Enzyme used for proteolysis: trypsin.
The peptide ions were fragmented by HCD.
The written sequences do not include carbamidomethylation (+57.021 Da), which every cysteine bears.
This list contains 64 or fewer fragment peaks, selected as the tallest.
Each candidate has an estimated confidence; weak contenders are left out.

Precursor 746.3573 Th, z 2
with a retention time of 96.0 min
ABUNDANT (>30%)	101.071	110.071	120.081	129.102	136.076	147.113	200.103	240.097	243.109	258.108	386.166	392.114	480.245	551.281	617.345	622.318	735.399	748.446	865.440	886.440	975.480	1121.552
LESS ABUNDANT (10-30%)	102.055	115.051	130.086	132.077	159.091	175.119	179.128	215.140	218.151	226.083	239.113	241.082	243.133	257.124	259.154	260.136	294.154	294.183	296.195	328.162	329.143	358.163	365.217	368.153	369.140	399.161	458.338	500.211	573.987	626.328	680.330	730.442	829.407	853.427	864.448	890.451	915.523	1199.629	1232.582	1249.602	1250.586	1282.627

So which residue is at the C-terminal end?
K, lysine.

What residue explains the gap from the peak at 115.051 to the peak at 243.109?
The gap equals 128.058 and corresponds to glutamine (Q), which has a residue mass of 128.059.

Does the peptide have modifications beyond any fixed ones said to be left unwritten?
Yes, the peptide carries carbamylation on the N-terminus.

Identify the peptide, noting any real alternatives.
(carb)-AQQEQELAADAFK (secure)

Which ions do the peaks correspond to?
[(147.113, "y1"), (294.183, "y2"), (365.217, "y3"), (480.245, "y4"), (551.281, "y5"), (622.318, "y6"), (735.399, "y7"), (864.448, "y8"), (1121.552, "y10"), (1249.602, "y11"), (115.051, "b1"), (243.109, "b2"), (500.211, "b4"), (129.102, "y1-H2O"), (130.086, "y1-NH3"), (975.480, "y9-NH3"), (1232.582, "y11-NH3"), (680.330, "y12-H2O²⁺"), (226.083, "b2-NH3"), (258.108, "internal-AAD"), (329.143, "internal-AADA"), (386.166, "internal-QQE"), (101.071, "Imm-Q"), (102.055, "Imm-E"), (120.081, "Imm-F")]

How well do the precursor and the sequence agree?
Theory gives m/z 746.3573; the error is then -0.1 ppm.

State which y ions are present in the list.
y1, y2, y3, y4, y5, y6, y7, y8, y10 and y11.

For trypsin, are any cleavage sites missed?
There are none.